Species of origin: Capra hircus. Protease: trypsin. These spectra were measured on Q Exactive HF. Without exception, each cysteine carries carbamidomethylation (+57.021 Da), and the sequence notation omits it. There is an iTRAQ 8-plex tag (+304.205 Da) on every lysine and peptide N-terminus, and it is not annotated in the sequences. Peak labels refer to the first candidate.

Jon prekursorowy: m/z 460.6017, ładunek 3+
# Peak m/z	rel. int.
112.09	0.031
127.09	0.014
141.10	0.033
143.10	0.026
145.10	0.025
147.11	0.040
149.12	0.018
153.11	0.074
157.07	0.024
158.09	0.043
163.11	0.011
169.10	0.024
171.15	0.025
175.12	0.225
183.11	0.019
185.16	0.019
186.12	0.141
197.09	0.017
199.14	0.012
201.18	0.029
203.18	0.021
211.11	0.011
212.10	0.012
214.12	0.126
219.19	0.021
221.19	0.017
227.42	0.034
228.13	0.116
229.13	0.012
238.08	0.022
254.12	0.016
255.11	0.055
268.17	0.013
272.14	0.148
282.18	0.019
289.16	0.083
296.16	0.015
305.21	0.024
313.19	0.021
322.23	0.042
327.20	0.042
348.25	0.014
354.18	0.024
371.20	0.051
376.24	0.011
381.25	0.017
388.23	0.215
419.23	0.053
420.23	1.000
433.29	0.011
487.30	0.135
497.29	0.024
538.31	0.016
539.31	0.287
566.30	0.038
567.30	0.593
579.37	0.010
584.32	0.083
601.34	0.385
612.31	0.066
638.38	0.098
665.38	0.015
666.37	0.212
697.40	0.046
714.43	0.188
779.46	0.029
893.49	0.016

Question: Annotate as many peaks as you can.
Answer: y1+ +R 175.12, y2+ +N 289.16, y3+ +V 388.23, y4+ +V 487.30, y5+ +N 601.34, y6+ +I 714.43, b1+ +N(+0.98) 420.23, b2+ +F 567.30, b3+ +V 666.37, b4+ +I 779.46, b5+ +N 893.49, y1-NH3+ 158.09, y2-NH3+ 272.14, y3-NH3+ 371.20, y5-NH3+ 584.32, y6-NH3+ 697.40, a2+ 539.31, a3+ 638.38, int(VV-CO) 171.15, int(NV-CO) 186.12, int(VV) 199.14, int(NV) 214.12, int(IN) 228.13, int(NVV) 313.19, int(VIN) 327.20, R-NH3 immonium 112.09, tag ion 305.21

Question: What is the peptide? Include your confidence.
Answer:
#1 N(+0.98)FVINVVNR (confidence 0.99)

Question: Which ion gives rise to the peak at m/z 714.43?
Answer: m/z 714.43 = y6+; the last 6 residues (INVVNR), charge 1+.

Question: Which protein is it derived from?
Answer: Collagen type VI alpha 2 chain (COL6A2, A0A8C2P5N3), residues 709 to 717.